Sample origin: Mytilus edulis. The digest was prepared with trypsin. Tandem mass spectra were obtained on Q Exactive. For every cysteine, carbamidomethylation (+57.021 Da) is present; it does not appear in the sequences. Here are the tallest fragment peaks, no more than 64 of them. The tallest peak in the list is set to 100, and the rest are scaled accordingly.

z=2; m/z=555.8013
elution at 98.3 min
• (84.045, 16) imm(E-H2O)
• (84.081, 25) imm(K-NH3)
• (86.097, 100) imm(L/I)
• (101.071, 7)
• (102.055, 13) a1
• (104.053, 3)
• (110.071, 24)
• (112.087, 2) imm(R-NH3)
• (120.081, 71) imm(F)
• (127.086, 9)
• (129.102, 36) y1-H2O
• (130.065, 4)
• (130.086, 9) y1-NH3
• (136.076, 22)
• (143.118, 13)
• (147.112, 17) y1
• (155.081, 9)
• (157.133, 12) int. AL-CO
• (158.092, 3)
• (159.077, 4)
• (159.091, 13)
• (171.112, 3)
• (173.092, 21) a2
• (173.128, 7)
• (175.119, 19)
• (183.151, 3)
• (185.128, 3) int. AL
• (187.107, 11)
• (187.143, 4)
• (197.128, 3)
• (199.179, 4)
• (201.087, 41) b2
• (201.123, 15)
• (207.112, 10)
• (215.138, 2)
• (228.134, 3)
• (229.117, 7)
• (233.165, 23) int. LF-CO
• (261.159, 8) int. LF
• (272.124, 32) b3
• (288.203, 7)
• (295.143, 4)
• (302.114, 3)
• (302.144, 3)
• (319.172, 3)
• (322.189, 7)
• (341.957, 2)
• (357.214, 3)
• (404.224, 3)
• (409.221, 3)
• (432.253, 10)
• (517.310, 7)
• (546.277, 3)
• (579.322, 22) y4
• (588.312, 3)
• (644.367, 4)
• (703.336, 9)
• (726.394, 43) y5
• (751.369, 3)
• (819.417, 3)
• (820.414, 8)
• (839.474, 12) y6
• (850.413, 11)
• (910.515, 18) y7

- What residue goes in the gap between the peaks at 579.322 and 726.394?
  Measured gap 147.072 versus residue mass 147.068: a match to phenylalanine (F).

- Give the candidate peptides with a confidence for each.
  EAALFEFRK
Certainty: 95%

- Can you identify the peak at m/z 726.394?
  Peak m/z 726.394 -> y5: the last 5 residues (FEFRK), charge 1+.